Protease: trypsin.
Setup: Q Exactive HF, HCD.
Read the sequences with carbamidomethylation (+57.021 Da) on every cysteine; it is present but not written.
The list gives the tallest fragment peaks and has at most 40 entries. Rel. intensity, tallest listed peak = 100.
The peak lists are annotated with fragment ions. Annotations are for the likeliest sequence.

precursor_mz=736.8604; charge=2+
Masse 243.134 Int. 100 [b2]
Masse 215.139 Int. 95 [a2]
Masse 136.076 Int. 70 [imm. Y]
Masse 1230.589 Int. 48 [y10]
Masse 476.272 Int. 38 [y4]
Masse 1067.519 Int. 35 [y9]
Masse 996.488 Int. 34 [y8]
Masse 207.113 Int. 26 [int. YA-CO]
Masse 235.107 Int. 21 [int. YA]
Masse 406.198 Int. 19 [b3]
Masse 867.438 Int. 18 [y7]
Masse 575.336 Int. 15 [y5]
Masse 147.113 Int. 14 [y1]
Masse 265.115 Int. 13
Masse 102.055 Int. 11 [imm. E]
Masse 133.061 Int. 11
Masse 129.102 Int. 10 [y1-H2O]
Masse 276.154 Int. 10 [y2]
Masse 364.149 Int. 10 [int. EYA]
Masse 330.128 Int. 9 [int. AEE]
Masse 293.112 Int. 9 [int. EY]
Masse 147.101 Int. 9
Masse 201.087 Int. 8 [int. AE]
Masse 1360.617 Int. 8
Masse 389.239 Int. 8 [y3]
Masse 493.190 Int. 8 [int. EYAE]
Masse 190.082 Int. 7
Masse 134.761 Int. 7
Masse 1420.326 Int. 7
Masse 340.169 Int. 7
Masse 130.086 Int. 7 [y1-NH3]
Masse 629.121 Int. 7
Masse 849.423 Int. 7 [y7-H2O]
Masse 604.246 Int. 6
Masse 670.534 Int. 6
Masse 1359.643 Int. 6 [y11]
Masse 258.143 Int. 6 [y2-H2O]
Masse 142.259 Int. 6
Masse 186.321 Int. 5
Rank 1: IEYAEEYVSLEK
Chance of being right: 0.99
Modified residues: none | Calculated monoisotopic mass: 1471.7082 Da | Explained intensity: 86% | Observed mass: 1471.706 Da | Order taken from the database: E6-Y7